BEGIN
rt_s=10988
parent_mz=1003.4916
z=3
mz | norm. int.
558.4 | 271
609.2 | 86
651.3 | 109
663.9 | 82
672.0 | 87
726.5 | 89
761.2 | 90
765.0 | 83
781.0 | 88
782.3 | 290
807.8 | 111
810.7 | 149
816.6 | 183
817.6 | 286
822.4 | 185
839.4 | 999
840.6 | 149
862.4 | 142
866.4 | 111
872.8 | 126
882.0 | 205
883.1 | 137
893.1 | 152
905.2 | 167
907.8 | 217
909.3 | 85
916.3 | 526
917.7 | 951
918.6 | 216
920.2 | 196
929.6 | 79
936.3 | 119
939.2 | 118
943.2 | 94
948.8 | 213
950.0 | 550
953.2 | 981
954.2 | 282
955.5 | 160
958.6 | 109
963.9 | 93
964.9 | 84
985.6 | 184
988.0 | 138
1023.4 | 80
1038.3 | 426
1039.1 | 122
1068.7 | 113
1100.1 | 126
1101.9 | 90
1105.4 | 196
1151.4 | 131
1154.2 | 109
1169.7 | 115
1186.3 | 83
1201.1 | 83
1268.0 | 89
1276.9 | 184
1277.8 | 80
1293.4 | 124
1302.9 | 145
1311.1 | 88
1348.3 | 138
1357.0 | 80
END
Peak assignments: 916.3 (y7), 558.4 (b4), 726.5 (b6 +PA), 839.4 (b7 +L), 1023.4 (b9 +PS), 817.6 (b15^2), 882.0 (b16^2 +E), 917.7 (b17^2 +A), 953.2 (b18^2 +A), 1276.9 (b24^2), 1038.3 (b20-H2O^2), 840.6 (b7 M+1)
Top hit: (+229.16)-AGEAPALPSPSLELAEAASTPFQSC(+57.02)MF [fairly high]
Chemical formula: C130[13C]4H207N30[15N]O43S2
Mass error: +0.7 ppm
Share of listed intensity explained: 42%
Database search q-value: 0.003
Source protein: Nucleolar RNA-associated family protein (PAPYR_12486, A0ABQ8U1U5)
Protein's organism: Paratrimastix pyriformis
Measured neutral mass: 3007.453 Da
Order not fixed by the main ion series: A1-A4, P5-A6, P8-S9, P10-A15, S19-T20, P21-S24, C25-F27

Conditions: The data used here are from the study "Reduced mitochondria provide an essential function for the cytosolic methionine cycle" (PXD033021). Material from Paratrimastix pyriformis was analysed. Sample details: material: cells; tmt channels: differential centrifugation subcellular fractions (LOPIT). Proteins were subjected to digestion with trypsin. Instrument = Orbitrap Fusion; fragmentation = CID. Expect fragment mass errors of up to 0.5 m/z.